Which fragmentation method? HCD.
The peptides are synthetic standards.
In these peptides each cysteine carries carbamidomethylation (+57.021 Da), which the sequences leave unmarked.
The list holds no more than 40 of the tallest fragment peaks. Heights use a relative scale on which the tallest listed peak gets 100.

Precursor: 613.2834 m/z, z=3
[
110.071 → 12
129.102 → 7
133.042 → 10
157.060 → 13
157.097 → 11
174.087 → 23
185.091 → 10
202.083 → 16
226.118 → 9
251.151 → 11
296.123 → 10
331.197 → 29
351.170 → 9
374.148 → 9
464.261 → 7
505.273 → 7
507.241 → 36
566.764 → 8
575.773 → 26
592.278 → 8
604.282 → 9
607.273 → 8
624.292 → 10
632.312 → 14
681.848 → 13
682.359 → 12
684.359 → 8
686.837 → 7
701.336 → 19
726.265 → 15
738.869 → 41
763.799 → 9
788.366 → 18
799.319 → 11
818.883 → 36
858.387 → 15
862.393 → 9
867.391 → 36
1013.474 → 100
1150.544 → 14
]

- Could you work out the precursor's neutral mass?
  (m/z − 1.00728) × 3 = 1836.828 Da.

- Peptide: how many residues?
  A total of 16 residues.

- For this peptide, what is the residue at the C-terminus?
  R = arginine.

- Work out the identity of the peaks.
  604.28 = y5 | 701.34 = y6 | 351.17 = y6(2+) | 788.37 = y7 | 1013.47 = y9 | 507.24 = y9(2+) | 1150.54 = y10 | 575.77 = y10(2+) | 632.31 = y11(2+) | 681.85 = y12(2+) | 738.87 = y13(2+) | 818.88 = y14(2+) | 862.39 = y15(2+) | 202.08 = b2 | 566.76 = y10-H2O(2+) | 174.09 = a2 | 607.27 = prec-H2O(3+) | 157.10 = int SP-CO | 185.09 = int SP | 226.12 = int PQ | 251.15 = int LH | 374.15 = int CNV | 464.26 = int NVLH | 110.07 = imm H | 133.04 = imm C(cam)

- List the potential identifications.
  NSCNVLHPQSPNNSNR 0.99

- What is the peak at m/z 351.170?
  The peak at m/z 351.170 is assigned to y6(2+), which represents the last 6 residues (PNNSNR), charge 2+.

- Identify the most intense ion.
  At m/z 1013.474: y9, corresponding to the last 9 residues (PQSPNNSNR), charge 1+.

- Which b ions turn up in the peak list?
  b2.